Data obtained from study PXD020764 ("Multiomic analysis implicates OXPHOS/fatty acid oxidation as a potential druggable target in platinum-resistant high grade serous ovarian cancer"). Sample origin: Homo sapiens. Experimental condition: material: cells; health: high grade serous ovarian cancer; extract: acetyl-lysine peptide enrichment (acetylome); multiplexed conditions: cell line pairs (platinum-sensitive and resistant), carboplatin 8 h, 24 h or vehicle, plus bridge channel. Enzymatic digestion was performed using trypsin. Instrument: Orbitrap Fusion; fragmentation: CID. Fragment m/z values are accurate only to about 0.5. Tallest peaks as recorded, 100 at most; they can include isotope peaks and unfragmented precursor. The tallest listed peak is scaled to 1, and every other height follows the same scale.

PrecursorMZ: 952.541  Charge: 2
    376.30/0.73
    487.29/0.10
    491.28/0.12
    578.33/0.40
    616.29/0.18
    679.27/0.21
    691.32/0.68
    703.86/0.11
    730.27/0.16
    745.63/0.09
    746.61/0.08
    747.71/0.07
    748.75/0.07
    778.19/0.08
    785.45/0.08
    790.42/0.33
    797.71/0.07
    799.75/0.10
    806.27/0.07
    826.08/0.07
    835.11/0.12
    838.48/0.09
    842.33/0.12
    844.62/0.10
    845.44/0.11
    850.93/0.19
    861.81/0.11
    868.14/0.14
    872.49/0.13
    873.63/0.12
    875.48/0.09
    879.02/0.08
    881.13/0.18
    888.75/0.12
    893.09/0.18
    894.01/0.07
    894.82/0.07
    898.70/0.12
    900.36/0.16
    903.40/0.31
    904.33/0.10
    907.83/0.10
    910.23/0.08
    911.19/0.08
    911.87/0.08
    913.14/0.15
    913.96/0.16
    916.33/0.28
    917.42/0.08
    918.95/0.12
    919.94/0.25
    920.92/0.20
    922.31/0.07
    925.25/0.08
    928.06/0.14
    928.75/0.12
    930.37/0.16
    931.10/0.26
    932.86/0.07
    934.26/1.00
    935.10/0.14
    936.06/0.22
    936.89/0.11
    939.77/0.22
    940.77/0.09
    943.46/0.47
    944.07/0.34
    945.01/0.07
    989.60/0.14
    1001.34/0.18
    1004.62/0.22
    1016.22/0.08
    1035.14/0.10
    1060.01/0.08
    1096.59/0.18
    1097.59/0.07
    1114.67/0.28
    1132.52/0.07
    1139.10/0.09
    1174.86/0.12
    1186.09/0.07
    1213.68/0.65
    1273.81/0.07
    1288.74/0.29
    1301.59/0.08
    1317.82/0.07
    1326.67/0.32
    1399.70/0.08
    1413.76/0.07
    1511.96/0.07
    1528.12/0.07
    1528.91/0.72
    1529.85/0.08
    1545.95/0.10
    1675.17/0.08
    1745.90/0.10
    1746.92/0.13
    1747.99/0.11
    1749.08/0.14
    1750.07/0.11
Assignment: [+229.1629]-EQENK[+42.0106]TLVLSDK[+229.1629] [high, 99%]
PTMs: a TMT 6/10/11-plex tag on the N-terminus, acetylation on K5 and a TMT 6/10/11-plex tag on K12
Molecular formula: C77[13C]8H144N18[15N]2O28
Monoisotopic mass: 1903.0668 Da
Matched intensity: 42%
Bonds covered: 11 of 11
Protein's organism: Homo sapiens
Neutral mass: 1903.067 Da
Assignments: 376.30 (y1); 491.28 (y2); 578.33 (y3); 691.32 (y4); 790.42 (y5); 903.40 (y6); 1004.62 (y7); 1288.74 (y9); 1545.95 (y11); 487.29 (b2); 616.29 (b3); 730.27 (b4); 900.36 (b5); 1001.34 (b6); 1114.67 (b7); 1213.68 (b8); 1326.67 (b9); 1413.76 (b10); 1528.91 (b11); 1399.70 (y10-18); 1096.59 (b7-18); 872.49 (a5); 943.46 (p-18(2+)); 904.33 (y6 iso1); 1529.85 (b11 iso1)